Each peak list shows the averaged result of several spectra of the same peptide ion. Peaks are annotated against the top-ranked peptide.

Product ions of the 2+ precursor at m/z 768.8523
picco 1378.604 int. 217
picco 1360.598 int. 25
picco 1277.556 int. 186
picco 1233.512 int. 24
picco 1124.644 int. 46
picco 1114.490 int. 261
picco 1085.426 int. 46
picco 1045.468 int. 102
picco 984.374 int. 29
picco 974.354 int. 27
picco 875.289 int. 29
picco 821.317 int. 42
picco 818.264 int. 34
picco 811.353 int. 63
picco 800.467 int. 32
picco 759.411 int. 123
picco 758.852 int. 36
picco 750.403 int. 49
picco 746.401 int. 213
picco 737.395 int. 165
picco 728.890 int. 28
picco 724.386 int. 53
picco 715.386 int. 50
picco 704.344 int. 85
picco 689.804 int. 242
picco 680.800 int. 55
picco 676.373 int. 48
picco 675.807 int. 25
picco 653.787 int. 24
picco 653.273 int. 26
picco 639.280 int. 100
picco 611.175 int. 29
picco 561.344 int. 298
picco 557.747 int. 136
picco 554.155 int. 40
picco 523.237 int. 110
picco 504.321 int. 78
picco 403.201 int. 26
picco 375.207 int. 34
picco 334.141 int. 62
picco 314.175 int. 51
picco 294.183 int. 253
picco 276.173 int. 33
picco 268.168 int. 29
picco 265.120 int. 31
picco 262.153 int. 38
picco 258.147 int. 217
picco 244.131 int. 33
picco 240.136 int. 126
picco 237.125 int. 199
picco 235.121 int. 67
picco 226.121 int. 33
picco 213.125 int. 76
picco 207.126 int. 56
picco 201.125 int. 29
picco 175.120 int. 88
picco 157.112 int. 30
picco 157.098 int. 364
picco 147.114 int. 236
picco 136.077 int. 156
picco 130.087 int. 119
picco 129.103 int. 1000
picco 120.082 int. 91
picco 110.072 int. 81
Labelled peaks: y1 (147.114); y2 (294.183); y4 (504.321); y5 (561.344); y6 (676.373); b2 (157.098); b3 (258.147); y1-17 (130.087); y2-18 (276.173); b3-18 (240.136); b4-18 (403.201); a2 (129.103); int(VT) (201.125); int(PH-28) (207.126); int(PH) (235.121); int(TY-28) (237.125); int(TY) (265.120); int(GPL) (268.168); immonium H (110.072); immonium F (120.082); immonium Y (136.077)
Likeliest peptide: GVTYCPHCDGPLFK (0.99)
Mods: none
Molecular formula: C69H101N17O19S2
Matched intensity: 53%
Backbone bonds with an ion: 7 of 13
Protein match: Alkyl hydroperoxide reductase subunit F (ahpF, P35340)
Location: 341-354
Organism: Escherichia coli
Residues whose order the peaks leave open: G1-V2, Y4-C8, P11-L12

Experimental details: Source organism: Escherichia coli. Peptide fragmentation: HCD.